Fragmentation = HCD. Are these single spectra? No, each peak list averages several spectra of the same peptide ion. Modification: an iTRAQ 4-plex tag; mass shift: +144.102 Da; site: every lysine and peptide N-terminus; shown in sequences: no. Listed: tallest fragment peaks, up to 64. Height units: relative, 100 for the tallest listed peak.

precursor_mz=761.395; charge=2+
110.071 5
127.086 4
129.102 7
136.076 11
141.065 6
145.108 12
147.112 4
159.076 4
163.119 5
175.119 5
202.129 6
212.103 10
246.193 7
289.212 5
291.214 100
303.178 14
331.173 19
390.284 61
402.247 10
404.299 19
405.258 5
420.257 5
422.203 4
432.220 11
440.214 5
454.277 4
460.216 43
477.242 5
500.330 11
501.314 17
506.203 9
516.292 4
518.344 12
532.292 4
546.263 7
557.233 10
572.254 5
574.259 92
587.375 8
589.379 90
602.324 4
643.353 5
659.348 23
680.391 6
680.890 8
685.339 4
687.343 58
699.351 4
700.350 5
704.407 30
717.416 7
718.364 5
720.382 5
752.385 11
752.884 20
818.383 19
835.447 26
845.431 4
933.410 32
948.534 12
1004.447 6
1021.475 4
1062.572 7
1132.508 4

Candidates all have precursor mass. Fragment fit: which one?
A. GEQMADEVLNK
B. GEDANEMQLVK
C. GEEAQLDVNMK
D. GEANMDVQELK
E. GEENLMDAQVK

E - GEENLMDAQVK.

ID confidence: confident
Peak identities: 145.11 cleaved tag, 202.13 b(1), 291.21 y(1), 303.18 a(2), 331.17 b(2), 390.28 y(2), 432.22 a(3), 460.22 b(3), 500.33 y(3)-H2O, 501.31 y(3)-NH3, 518.34 y(3), 546.26 a(4), 557.23 b(4)-NH3, 574.26 b(4), 589.38 y(4), 659.35 a(5), 687.34 b(5), 704.41 y(5), 752.39 p-H2O^2+, 752.88 p-NH3^2+, 818.38 b(6), 835.45 y(6), 933.41 b(7), 948.53 y(7), 1004.45 b(8), 1062.57 y(8), 1132.51 b(9)